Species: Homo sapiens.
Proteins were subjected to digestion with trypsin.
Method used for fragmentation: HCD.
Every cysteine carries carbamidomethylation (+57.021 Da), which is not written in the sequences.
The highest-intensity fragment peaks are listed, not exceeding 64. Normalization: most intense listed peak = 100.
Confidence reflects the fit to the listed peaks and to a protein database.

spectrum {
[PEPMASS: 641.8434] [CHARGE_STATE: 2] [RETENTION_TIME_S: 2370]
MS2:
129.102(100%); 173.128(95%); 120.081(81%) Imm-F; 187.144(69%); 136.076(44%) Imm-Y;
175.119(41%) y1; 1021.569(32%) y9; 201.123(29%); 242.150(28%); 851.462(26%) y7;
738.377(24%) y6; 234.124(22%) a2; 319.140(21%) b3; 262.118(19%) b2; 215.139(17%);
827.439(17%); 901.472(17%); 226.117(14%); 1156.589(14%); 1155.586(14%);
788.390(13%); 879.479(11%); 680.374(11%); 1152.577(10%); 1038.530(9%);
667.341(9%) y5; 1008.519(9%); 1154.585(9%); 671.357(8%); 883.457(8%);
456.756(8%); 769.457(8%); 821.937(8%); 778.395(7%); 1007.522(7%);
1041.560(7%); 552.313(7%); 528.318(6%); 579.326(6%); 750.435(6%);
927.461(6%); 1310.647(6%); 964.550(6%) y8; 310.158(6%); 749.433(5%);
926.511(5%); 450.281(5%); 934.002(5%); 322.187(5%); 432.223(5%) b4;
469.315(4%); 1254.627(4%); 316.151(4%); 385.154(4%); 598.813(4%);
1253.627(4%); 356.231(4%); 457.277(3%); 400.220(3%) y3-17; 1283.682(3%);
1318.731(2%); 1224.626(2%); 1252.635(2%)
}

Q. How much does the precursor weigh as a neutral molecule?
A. 1281.672 Da, found by subtracting 1.00728 from the m/z and multiplying the difference by 2.

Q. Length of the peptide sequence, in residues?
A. Residues: 11.

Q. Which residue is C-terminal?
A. Arginine, i.e. R.

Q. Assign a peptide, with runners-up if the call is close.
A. NFGLIASYLER
Match probability: 99%
Other contenders: none

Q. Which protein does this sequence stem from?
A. Nuclear receptor corepressor 1 (NCOR1, O75376), residues 458 to 468.

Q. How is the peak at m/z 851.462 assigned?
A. The ion y7 accounts for m/z 851.462: the last 7 residues (IASYLER), charge 1+.

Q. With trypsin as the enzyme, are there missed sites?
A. None present.

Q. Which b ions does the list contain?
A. b2, b3 and b4.